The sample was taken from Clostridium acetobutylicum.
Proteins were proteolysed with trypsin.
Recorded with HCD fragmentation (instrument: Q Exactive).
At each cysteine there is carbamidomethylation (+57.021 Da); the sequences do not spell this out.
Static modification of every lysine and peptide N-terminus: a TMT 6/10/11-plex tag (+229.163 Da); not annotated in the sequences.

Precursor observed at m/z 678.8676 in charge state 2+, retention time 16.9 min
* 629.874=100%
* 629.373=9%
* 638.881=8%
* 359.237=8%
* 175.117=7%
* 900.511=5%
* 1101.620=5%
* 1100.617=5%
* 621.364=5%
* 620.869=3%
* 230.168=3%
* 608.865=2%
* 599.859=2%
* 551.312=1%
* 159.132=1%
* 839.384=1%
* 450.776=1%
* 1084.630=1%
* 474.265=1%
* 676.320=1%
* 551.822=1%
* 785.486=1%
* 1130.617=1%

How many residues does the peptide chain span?
It has 7 residues.

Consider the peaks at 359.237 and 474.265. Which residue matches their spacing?
The spacing comes out at 115.028. That corresponds to aspartate (D), residue mass 115.027.

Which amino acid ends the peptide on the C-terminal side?
It is arginine (R).

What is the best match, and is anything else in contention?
{"EKS[Phospho]DAIR": "almost certain, 99%"}

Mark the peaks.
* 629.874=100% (parent-H3PO4²⁺)
* 629.373=9% (none)
* 638.881=8% (none)
* 359.237=8% (y3)
* 175.117=7% (y1)
* 900.511=5% (b4-H3PO4)
* 1101.620=5% (none)
* 1100.617=5% (none)
* 621.364=5% (none)
* 620.869=3% (none)
* 230.168=3% (whole tag)
* 608.865=2% (none)
* 599.859=2% (none)
* 551.312=1% (none)
* 159.132=1% (none)
* 839.384=1% (none)
* 450.776=1% (y6-H3PO4²⁺)
* 1084.630=1% (b6-H3PO4)
* 474.265=1% (y4)
* 676.320=1% (none)
* 551.822=1% (none)
* 785.486=1% (b3-H3PO4)
* 1130.617=1% (none)

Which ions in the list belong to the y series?
y1, y3 and y4.

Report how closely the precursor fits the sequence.
m/z calculated: 678.8681. Resulting error: -0.7 ppm.

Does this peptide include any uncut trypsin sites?
The peptide has 1, after K2.

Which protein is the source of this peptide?
ATPases with chaperone activity clpC, two ATP-binding domain (clpC, Q97EC4), residues 430 to 436.